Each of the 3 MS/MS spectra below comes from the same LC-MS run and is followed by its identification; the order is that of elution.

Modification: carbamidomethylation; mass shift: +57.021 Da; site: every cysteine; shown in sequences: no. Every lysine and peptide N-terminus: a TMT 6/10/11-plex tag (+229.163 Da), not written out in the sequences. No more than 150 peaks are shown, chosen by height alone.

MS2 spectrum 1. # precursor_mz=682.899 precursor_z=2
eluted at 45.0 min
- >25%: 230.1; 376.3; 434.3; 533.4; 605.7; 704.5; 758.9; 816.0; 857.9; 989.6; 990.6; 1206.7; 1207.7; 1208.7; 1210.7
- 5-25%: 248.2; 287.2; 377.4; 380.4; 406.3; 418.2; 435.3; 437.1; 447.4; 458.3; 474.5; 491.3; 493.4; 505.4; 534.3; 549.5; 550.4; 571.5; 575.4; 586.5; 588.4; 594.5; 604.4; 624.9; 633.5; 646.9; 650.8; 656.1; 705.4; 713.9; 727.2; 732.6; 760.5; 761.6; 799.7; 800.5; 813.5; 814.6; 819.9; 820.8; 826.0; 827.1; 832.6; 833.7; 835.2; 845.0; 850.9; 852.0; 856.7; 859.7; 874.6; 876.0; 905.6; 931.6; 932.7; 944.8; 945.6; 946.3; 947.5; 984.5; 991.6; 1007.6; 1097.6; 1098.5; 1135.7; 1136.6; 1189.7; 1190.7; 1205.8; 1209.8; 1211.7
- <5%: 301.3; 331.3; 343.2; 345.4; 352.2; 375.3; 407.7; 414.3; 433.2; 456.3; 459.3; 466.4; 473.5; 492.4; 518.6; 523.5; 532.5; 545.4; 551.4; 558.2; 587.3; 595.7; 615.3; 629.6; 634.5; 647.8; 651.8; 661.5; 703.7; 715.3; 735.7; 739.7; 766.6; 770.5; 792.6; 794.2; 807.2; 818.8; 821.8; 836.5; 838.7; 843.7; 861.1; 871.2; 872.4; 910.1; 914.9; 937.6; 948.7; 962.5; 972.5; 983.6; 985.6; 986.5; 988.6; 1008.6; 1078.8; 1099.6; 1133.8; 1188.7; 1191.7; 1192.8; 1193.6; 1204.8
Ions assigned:
376.3  y1
989.6  b7
533.4  b3
434.3  b2
990.6  b7 M+1
704.5  y4
832.6  y5
406.3  a2
377.4  y1 M+1
760.5  b5
505.4  a3
931.6  y6
287.2  b1
534.3  b3 M+1
633.5  a4
874.6  b6
833.7  y5 M+1
761.6  b5 M+1
491.3  y2
705.4  y4 M+1
814.6  y5-H2O
932.7  y6 M+1
435.3  b2 M+1
588.4  y3-NH3
972.5  b7-NH3
661.5  b4
Sequence: GFVQVNDK
Assignment confidence: firm

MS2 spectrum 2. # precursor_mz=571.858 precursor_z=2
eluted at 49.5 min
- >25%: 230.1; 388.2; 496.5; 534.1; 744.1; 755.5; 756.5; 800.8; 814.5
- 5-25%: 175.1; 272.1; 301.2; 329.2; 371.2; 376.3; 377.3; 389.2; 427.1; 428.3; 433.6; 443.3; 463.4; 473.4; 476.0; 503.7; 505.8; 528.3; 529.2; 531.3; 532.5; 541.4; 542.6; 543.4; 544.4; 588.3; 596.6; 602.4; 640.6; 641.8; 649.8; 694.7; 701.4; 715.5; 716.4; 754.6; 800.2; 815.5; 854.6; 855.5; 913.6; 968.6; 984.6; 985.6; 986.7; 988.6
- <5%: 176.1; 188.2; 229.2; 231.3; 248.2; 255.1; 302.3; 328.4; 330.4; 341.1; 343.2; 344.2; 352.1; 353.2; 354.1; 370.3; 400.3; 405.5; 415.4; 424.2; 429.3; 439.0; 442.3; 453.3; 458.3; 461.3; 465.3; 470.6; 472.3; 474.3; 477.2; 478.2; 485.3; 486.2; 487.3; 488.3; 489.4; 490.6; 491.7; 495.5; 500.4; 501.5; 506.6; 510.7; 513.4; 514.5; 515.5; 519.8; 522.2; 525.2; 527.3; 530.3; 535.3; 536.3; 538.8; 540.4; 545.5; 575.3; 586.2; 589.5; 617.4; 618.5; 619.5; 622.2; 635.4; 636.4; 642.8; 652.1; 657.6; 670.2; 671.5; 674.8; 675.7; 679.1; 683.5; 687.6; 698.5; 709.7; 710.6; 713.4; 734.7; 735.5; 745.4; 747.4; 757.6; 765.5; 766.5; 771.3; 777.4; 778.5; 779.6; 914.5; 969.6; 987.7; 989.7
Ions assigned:
755.5  b5
388.2  y3
756.5  b5 M+1
814.5  y7
541.4  b3
329.2  b1
428.3  b2
715.5  y6
640.6  b4
389.2  y3 M+1
371.2  y3-NH3
815.5  y7 M+1
301.2  a1
272.1  y2-NH3
716.4  y6 M+1
854.6  b6
542.6  b3 M+1
968.6  b7
602.4  y5
175.1  y1
969.6  b7 M+1
429.3  b2 M+1
485.3  y4-H2O
513.4  a3
400.3  a2
Sequence: VVLVDVNR
Assignment confidence: firm

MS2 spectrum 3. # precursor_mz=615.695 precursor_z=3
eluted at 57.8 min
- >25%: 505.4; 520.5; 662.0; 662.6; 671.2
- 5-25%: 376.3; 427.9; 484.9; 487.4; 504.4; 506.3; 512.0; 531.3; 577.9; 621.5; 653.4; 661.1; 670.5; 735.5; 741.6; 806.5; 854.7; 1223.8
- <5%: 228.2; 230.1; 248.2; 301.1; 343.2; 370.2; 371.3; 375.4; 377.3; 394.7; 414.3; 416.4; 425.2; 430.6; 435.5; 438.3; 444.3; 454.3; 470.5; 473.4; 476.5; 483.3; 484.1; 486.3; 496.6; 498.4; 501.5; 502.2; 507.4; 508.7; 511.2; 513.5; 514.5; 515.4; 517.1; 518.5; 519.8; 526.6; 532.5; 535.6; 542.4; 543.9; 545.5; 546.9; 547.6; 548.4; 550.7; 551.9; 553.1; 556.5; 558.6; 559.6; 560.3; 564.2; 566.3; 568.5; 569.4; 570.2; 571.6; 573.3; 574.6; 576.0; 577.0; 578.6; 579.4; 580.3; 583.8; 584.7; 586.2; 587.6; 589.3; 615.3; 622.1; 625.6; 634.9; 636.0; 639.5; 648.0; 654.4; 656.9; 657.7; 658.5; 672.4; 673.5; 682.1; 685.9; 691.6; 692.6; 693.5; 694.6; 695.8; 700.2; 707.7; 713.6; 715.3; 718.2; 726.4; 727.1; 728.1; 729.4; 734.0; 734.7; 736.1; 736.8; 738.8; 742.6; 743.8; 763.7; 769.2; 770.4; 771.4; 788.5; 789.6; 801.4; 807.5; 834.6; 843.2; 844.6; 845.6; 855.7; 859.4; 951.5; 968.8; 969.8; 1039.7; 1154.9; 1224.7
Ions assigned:
505.4  y2
662.0  b11-H2O²⁺
671.2  b11²⁺
520.5  b8²⁺
376.3  y1
506.3  y2 M+1
854.7  b6
741.6  b5
577.9  b9²⁺
484.9  b7²⁺
735.5  b12²⁺
427.9  b6²⁺
806.5  y5
531.3  b3
621.5  b10²⁺
691.6  y4
855.7  b6 M+1
742.6  b5 M+1
553.1  y8²⁺
788.5  y5-H2O
968.8  b7
377.3  y1 M+1
726.4  b12-H2O²⁺
444.3  b2
532.5  b3 M+1
807.5  y5 M+1
969.8  b7 M+1
692.6  y4 M+1
789.6  y5-H2O M+1
Sequence: LTSPLLNADSVEK
Assignment confidence: firm

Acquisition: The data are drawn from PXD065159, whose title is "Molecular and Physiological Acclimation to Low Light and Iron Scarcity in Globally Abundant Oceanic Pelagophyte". Sampled organism(s): Pelagomonas calceolata. The study examines how the marine pelagophyte Pelagomonas calceolata acclimates to combined iron and light limitation. Cultures grown at high or low light and iron replete, deplete, or iron-resupplied were sampled at day and night for TMT-labelled proteomics, pooled into five TMT 10-plex sets with internal reference channels and fractionated by high-pH chromatography. Sample details: strain: CCMP1756; material: cells; medium: Aquil synthetic seawater; mixed conditions: iron replete, deplete and resupply at high and low light, day and night, plus pooled reference; fraction: 3. Proteins were digested with trypsin. Recorded with CID fragmentation (instrument: LTQ Orbitrap Velos). MS2 resolution: low (0.5 m/z tolerance).